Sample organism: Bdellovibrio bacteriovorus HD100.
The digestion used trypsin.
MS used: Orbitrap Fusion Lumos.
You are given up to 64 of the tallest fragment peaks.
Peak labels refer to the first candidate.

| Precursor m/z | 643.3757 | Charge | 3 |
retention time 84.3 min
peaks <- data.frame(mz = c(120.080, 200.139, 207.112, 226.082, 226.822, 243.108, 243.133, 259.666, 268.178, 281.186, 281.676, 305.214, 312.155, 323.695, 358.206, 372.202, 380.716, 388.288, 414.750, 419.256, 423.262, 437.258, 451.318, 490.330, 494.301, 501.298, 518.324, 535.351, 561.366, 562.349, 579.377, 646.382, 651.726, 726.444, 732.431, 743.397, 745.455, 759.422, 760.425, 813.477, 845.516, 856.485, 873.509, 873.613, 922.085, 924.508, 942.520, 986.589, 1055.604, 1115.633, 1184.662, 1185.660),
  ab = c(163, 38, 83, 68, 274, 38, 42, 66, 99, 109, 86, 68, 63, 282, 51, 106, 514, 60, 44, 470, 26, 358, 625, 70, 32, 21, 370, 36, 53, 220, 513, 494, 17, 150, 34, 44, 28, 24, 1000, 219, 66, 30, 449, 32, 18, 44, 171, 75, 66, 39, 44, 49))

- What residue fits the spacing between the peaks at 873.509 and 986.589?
  The spacing comes out at 113.080. That corresponds to leucine or isoleucine (L/I), residue mass 113.084.

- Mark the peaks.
  m/z 451.318: y1+
m/z 579.377: y2+
m/z 726.444: y3+
m/z 813.477: y4+
m/z 942.520: y5+
m/z 1055.604: y6+
m/z 419.256: b1+
m/z 518.324: b2+
m/z 646.382: b3+
m/z 760.425: b4+
m/z 873.509: b5+
m/z 986.589: b6+
m/z 1115.633: b7+
m/z 561.366: y2-H2O+
m/z 562.349: y2-NH3+
m/z 281.676: y2-NH3++
m/z 924.508: y5-H2O+
m/z 501.298: b2-NH3+
m/z 743.397: b4-NH3+
m/z 856.485: b5-NH3+
m/z 1184.662: b8-H2O+
m/z 490.330: a2+
m/z 732.431: a4+
m/z 845.516: a5+
m/z 243.108: internal QN
m/z 243.133: internal LE
m/z 120.080: Imm-F
m/z 305.214: cleaved tag
m/z 1185.660: b8-H2O+ isotope

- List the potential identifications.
  [+304.2071]-NVQNLLESFQK[+304.2071]
P(correct): 0.99

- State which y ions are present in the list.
  y1, y2, y3, y4, y5 and y6.

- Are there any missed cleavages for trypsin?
  Missed sites: 0.

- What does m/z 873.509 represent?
  The m/z 873.509 peak is b5+, meaning the first 5 residues (NVQNL), charge 1+.

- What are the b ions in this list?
  b1, b2, b3, b4, b5, b6 and b7.